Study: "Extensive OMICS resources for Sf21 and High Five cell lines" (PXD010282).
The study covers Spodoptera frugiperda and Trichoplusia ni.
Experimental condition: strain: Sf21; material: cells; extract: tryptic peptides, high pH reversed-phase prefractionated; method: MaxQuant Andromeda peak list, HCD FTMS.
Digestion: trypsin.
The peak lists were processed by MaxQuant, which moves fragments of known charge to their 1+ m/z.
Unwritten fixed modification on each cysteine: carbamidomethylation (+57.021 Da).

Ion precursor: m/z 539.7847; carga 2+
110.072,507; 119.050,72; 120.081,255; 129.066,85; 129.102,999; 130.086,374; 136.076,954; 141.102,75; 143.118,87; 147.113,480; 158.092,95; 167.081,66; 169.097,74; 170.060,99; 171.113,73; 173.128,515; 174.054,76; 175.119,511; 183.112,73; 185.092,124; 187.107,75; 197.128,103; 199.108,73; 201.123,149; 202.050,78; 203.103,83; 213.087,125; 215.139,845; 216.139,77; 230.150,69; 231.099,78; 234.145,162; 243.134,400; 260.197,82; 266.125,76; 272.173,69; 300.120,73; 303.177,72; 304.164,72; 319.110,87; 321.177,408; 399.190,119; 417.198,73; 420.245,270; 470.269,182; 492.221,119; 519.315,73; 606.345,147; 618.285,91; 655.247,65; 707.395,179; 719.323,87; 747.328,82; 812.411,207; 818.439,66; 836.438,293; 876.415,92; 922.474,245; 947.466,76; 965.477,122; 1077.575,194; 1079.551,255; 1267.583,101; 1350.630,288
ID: LEETSVVSSK (confidence 99%)
Elemental formula: C45H79N11O19 | Theoretical neutral mass: 1077.5554 Da | Mass error: -0.5 ppm | Intensity explained: 40% | Backbone bonds with an ion: 9 of 9 | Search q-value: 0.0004 | Taxon: Spodoptera frugiperda | Neutral mass: 1077.555 Da | Order not fixed by the main ion series: none
Peak identities: {"y_1-H2O": 129.102, "y_1-NH3": 130.086, "y_1": 147.113, "a_2": 215.139, "y_2": 234.145, "b_2": 243.134, "y_3": 321.177, "ETSV internal": 417.198, "y_4": 420.245, "y_5": 519.315, "y_6": 606.345, "y_7": 707.395, "y_8": 836.438, "y_9-H2O": 947.466, "y_9": 965.477}